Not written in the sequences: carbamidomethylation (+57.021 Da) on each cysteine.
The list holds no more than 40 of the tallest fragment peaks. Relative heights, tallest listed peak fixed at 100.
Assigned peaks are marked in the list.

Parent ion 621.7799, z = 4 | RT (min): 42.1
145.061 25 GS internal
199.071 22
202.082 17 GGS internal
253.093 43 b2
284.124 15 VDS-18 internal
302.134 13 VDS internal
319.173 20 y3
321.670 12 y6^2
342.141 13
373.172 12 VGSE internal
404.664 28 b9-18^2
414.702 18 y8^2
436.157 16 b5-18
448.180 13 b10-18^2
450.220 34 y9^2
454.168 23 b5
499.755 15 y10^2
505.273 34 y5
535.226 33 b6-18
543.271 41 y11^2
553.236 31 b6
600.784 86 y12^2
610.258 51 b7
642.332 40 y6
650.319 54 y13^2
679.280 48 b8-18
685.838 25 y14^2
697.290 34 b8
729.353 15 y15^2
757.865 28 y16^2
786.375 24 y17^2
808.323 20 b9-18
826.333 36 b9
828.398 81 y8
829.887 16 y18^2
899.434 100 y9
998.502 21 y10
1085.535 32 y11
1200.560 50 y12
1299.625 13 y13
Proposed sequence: DHGGSVGSESGGSAVDSVAGEHSVSGR
Conf.: 99%
Calculated monoisotopic mass: 2483.0909 Da; Precursor mass error: -0.2 ppm; Bond coverage: 19 of 26; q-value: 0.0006; Measured neutral mass: 2483.090 Da

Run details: Cleavage enzyme: Asp-N. Acquisition details: instrument Orbitrap Exploris 480, fragmentation HCD.